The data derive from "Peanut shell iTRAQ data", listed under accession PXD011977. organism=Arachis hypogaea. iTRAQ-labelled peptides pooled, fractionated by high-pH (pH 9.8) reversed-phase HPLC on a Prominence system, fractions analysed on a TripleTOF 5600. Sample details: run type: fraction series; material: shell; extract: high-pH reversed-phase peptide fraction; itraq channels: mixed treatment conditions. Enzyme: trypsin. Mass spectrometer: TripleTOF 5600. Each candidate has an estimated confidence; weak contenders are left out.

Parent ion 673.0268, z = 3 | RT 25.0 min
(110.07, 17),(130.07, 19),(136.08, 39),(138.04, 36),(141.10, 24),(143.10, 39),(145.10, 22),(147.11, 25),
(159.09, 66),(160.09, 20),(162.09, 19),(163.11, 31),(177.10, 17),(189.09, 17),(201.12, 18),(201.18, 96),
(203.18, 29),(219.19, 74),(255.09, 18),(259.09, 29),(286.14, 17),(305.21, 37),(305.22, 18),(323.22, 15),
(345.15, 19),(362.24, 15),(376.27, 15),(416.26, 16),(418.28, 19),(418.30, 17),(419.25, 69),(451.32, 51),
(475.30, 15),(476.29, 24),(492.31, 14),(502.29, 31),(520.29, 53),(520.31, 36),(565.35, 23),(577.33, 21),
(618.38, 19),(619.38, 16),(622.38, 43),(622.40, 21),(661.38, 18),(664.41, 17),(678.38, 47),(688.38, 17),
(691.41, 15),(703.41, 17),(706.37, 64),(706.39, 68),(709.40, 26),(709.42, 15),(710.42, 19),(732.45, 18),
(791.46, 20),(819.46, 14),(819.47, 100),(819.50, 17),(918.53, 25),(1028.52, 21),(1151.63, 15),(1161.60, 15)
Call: [iTRAQ8plex]-NTWIVADGFSGNK[iTRAQ8plex]
Confidence: almost certain, 99%
Formula: C77[13C]14H141N23[15N]2O26
Calculated mass: 2016.0890 Da
Matched intensity: 40%
Cleavages seen: 11 of 12
Observed mass: 2016.059 Da
Order not fixed by the main ion series: D7-G8
Assigned peaks:
* 159.09 = imm(W)
* 160.09 = imm(W) M+1
* 286.14 = internal VAD
* 305.21 = cleaved tag
* 419.25 = b1
* 451.32 = y1
* 492.31 = a2
* 502.29 = b2-H2O
* 520.29 = b2
* 565.35 = y2
* 622.38 = y3
* 678.38 = a3
* 688.38 = b3-H2O
* 691.41 = y4-H2O
* 706.39 = b3
* 709.42 = y4
* 819.47 = b4
* 918.53 = b5
* 1028.52 = y7
* 1161.60 = b8